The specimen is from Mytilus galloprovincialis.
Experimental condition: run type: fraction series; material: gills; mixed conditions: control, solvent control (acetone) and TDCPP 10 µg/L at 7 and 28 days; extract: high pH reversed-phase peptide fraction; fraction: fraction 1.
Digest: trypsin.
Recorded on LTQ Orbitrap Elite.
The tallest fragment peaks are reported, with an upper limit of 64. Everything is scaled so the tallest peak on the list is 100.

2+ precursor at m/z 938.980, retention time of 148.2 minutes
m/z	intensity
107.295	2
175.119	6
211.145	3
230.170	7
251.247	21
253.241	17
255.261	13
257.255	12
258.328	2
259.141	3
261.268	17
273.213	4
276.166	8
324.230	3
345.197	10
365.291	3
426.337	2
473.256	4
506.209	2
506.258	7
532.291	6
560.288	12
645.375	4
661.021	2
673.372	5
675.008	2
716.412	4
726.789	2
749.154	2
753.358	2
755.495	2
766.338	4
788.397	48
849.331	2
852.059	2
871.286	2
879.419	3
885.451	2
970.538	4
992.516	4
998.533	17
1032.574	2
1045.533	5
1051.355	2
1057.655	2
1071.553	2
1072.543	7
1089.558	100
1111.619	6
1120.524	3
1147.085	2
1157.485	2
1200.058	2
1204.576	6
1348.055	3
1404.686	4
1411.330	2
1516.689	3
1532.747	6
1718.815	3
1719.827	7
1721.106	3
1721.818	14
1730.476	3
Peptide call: (+229.16)-DQSLDPLIMETETR
Match probability: 99%
Alternatives: n/a
Cleavages seen: 11 of 13; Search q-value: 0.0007; Precursor neutral mass: 1875.945 Da; Order not shown by the fragments: M9-E10, T11-E12
Fragment matches:
- 175.12: y1
- 276.17: y2
- 506.26: y4
- 766.34: y6
- 879.42: y7
- 992.52: y8
- 1089.56: y9
- 1204.58: y10
- 1404.69: y12
- 1532.75: y13
- 345.20: b1
- 473.26: b2
- 560.29: b3
- 673.37: b4
- 788.40: b5
- 885.45: b6
- 998.53: b7
- 1111.62: b8
- 259.14: y2-NH3
- 1071.55: y9-H2O
- 1072.54: y9-NH3
- 532.29: a3
- 645.38: a4
- 970.54: a7
- 211.15: internal PL
- 324.23: internal PLI
- 230.17: whole tag